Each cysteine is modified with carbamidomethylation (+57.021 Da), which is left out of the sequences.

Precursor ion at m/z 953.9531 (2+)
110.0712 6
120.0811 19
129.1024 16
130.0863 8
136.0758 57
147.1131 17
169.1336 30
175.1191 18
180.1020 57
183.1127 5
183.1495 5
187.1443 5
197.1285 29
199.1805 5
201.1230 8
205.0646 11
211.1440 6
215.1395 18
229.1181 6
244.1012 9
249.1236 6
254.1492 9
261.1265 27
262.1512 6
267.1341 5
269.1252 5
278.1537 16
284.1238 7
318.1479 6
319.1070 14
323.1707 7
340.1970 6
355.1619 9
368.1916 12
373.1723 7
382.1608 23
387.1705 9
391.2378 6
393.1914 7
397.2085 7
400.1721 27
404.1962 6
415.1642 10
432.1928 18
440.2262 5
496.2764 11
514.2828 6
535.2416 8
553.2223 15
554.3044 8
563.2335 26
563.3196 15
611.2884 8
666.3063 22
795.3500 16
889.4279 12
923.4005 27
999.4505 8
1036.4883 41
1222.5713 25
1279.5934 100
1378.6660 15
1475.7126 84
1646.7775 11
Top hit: LM(ox)GNPVGWLQELCMSR, secure
Mods: oxidation on M2 | Precursor error: +0.9 ppm | Bond coverage: 14 of 15 | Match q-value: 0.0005 | Neutral mass: 1905.892 Da
Annotation:
110.0712 6 ?
120.0811 19 ?
129.1024 16 ?
130.0863 8 ?
136.0758 57 ?
147.1131 17 ?
169.1336 30 ?
175.1191 18 y1
180.1020 57 ?
183.1127 5 ?
183.1495 5 ?
187.1443 5 ?
197.1285 29 b2-CH4SO
199.1805 5 ?
201.1230 8 ?
205.0646 11 internal M(ox)G
211.1440 6 ?
215.1395 18 ?
229.1181 6 ?
244.1012 9 ?
249.1236 6 ?
254.1492 9 b3-CH4SO
261.1265 27 b2
262.1512 6 y2
267.1341 5 ?
269.1252 5 internal GNP
278.1537 16 ?
284.1238 7 ?
318.1479 6 b3
319.1070 14 internal M(ox)GN
323.1707 7 ?
340.1970 6 ?
355.1619 9 ?
368.1916 12 b4-CH4SO
373.1723 7 ?
382.1608 23 ?
387.1705 9 ?
391.2378 6 ?
393.1914 7 y3
397.2085 7 ?
400.1721 27 ?
404.1962 6 a4
415.1642 10 b4-NH3
432.1928 18 b4
440.2262 5 internal PVGW
496.2764 11 ?
514.2828 6 ?
535.2416 8 ?
553.2223 15 y4
554.3044 8 ?
563.2335 26 ?
563.3196 15 ?
611.2884 8 b6-NH3
666.3063 22 y5
795.3500 16 y6
889.4279 12 ?
923.4005 27 y7
999.4505 8 ?
1036.4883 41 y8
1222.5713 25 y9
1279.5934 100 y10
1378.6660 15 y11
1475.7126 84 y12
1646.7775 11 y14

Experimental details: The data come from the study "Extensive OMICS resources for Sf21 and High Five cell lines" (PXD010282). The study covers Spodoptera frugiperda and Trichoplusia ni. Sample details: strain: Sf21; material: cells; extract: tryptic peptides, high pH reversed-phase prefractionated; method: MaxQuant Andromeda peak list, HCD FTMS. Digestion was done with trypsin. Peaks come from MaxQuant's processed lists, in which most multiply charged fragments are given as 1+.